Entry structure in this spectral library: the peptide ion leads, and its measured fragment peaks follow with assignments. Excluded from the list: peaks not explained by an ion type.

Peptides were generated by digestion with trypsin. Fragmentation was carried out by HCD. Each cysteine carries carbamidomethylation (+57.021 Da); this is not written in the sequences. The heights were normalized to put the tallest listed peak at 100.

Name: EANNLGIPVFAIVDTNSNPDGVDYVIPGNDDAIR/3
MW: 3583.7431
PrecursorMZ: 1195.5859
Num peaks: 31
344.197 6 PVF internal
359.240 6 y3
369.176 3 PDGV internal
384.152 4 NPDG internal
415.233 15 PVFA internal
429.210 4 y8²⁺
474.271 5 y4
484.205 9 PDGVD internal
524.248 5 b5-H2O
525.233 3 b5-NH3
528.320 9 PVFAI internal
542.256 7 b5
581.271 4 b6-H2O
582.254 10 b6-NH3
599.286 5 b6
627.385 7 PVFAIV internal
695.336 29 b7-NH3
712.362 21 b7
760.358 5 y7
840.390 4 y8-NH3
857.411 100 y8
908.482 6 b9
970.495 21 y9
1055.554 4 b10
1069.564 7 y10
1126.588 5 b11
1232.637 4 y11
1239.681 5 b12
1338.748 4 b13
1347.661 8 y12
1715.824 6 y16
Est. probability: 99%

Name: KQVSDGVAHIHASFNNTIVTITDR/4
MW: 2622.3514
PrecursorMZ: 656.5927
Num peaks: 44
187.144 7 TI-CO internal
201.123 5 VT internal
209.104 3 AH internal
215.139 4 TI internal
239.150 4 b2-H2O
240.134 4 b2-NH3
290.146 3 y2
352.701 3 y6²⁺
374.167 6 y3-NH3
391.193 17 y3
504.278 25 y4
531.272 5 b15³⁺
558.289 5 b5
569.286 6 b16³⁺
569.616 10 b16³⁺+i
586.811 4 b11²⁺
587.313 5 y5-H2O
588.296 7 y5-NH3
597.296 24 b6-H2O
602.969 10 b17³⁺
603.299 17 b17³⁺+i
605.326 79 y5
615.309 3 b6
622.333 5 b12²⁺
652.341 5 precursor-NH3⁴⁺
665.847 5 b13²⁺
686.382 6 y6-H2O
704.394 100 y6
714.378 4 b7
730.377 4 b14-H2O²⁺
739.380 5 b14²⁺
785.416 4 b8
796.403 14 b15²⁺
817.481 26 y7
853.425 6 b16²⁺
853.919 12 b16²⁺+i
894.945 8 b17-H2O²⁺
895.438 28 b17-NH3²⁺
903.949 8 b17²⁺
918.527 4 y8
922.474 4 b9
951.974 5 b18-NH3²⁺
960.487 4 b18²⁺
1035.552 6 b10
Est. probability: 99%